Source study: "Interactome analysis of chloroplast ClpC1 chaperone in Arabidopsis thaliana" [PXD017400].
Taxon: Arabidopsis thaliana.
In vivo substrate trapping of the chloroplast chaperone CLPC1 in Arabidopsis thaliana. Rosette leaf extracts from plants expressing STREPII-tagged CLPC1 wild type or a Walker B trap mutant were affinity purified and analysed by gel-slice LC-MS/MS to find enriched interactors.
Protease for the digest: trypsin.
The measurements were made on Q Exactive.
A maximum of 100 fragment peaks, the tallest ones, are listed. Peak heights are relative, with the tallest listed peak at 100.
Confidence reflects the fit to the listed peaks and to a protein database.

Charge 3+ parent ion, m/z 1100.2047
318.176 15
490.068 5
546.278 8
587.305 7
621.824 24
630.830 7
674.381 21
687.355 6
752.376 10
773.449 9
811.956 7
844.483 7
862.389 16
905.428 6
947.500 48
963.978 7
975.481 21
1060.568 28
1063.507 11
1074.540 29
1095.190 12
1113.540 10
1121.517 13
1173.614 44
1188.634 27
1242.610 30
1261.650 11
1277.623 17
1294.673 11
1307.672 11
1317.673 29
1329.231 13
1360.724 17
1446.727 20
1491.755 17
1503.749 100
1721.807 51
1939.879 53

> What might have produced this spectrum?
LGFDEGKDIVVSVMSSMGEEQICAVKEVGGGK
Confidence in the match: 99%

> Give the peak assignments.
318.176	b3
546.278	y6
587.305	b11++
621.824	b12-H2O++
630.830	b12++
674.381	y7
752.376	y15++
773.449	y8
844.483	y9
862.389	b8
947.500	y10
975.481	b9
1060.568	y11
1063.507	y21++
1074.540	b10
1173.614	b11
1188.634	y12
1242.610	b12-H2O
1317.673	y13
1446.727	y14
1503.749	y15
1721.807	y17
1939.879	y19

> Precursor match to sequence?
The calculated m/z is 1100.2050, so the error is -0.3 ppm.